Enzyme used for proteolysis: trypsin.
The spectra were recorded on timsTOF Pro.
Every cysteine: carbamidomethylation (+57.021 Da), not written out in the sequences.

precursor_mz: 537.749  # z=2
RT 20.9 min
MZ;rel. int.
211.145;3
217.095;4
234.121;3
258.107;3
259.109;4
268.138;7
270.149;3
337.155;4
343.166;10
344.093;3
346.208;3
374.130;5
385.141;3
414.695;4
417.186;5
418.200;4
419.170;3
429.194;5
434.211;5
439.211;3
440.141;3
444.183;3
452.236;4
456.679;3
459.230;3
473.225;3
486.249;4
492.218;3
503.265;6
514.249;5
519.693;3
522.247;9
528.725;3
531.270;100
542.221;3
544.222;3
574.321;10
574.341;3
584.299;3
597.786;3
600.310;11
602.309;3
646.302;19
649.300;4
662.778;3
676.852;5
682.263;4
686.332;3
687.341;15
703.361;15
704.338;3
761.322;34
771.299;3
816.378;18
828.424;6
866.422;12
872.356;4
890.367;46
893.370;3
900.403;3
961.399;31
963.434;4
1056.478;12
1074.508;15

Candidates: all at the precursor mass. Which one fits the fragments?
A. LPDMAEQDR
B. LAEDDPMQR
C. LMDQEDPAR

Selected: B, LAEDDPMQR.

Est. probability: 99%
Peak labels: y3-NH3 at 417.186, b4 at 429.194, y3 at 434.211, y4-NH3 at 514.249, y4 at 531.270, b5 at 544.222, y5 at 646.302, y6 at 761.322, y7-H2O at 872.356, y7 at 890.367, y8 at 961.399